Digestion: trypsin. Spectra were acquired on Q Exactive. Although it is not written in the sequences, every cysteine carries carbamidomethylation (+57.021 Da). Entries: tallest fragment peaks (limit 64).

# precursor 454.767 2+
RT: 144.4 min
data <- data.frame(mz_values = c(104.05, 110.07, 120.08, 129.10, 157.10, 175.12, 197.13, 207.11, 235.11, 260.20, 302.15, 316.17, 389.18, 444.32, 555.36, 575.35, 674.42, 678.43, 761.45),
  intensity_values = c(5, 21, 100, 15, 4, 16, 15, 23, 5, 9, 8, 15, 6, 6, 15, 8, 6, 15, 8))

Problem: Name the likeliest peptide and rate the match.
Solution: FSVMAILK [confident, 99%]

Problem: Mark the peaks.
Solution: 104.05 imm M; 120.08 imm F; 129.10 y1-H2O; 207.11 a2; 235.11 b2; 260.20 y2; 302.15 int. VMA; 316.17 b3-H2O; 389.18 int. SVMA; 444.32 y4; 575.35 y5; 674.42 y6; 761.45 y7

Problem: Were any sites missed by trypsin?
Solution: There are none.

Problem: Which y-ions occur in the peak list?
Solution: y2, y4, y5, y6 and y7.

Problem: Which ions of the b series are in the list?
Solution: b2.

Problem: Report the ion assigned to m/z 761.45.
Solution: The signal at m/z 761.45 corresponds to y7, namely the last 7 residues (SVMAILK), charge 1+.